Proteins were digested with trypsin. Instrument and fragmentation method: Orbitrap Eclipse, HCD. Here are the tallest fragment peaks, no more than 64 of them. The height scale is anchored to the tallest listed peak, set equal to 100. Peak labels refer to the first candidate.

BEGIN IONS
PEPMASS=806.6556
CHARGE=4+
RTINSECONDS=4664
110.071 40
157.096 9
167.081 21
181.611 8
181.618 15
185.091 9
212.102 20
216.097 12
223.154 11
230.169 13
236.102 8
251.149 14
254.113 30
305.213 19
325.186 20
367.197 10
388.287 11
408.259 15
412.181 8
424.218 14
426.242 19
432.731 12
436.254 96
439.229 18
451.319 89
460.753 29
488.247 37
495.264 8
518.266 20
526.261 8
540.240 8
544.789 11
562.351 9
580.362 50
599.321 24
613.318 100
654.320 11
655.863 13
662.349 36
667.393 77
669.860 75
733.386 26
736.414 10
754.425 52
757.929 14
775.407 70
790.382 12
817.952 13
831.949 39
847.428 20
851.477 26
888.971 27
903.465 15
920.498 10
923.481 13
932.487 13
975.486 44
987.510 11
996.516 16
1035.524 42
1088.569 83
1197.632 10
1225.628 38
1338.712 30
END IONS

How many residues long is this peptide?
Its length is 23 residues.

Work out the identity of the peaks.
451.319 = y1, 580.362 = y2, 667.393 = y3, 754.425 = y4, 851.477 = y5, 426.242 = y5++, 436.254 = b1, 662.349 = b3, 733.386 = b4, 847.428 = b5, 975.486 = b6, 1088.569 = b7, 1225.628 = b8, 613.318 = b8++, 1338.712 = b9, 669.860 = b9++, 775.407 = b11++, 831.949 = b12++, 888.971 = b13++, 932.487 = b14++, 996.516 = b15++, 562.351 = y2-H2O, 736.414 = y4-H2O, 920.498 = y6-H3PO4, 460.753 = y6-H3PO4++, 1035.524 = y7-H3PO4, 518.266 = y7-H3PO4++, 923.481 = b14-H2O++, 987.510 = b15-H2O++, 408.259 = a1, 1197.632 = a8, 157.096 = int PS-CO, 167.081 = int PS-H2O, 185.091 = int PS, 212.102 = int PN, 216.097 = int SQ, 223.154 = int LH-CO, 251.149 = int LH, 325.186 = int LPN, 412.181 = int PEAN, 439.229 = int PNLN, 526.261 = int PNLNS, 540.240 = int PEANQ, 654.320 = int PNLNSQ, 110.071 = Imm-H, 305.213 = tag ion

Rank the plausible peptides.
1) (tmtpro)-MPEANQLHLPNLNSQVDS(ph)PSSEK(tmtpro): very high, 99%

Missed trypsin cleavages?
Count: 0.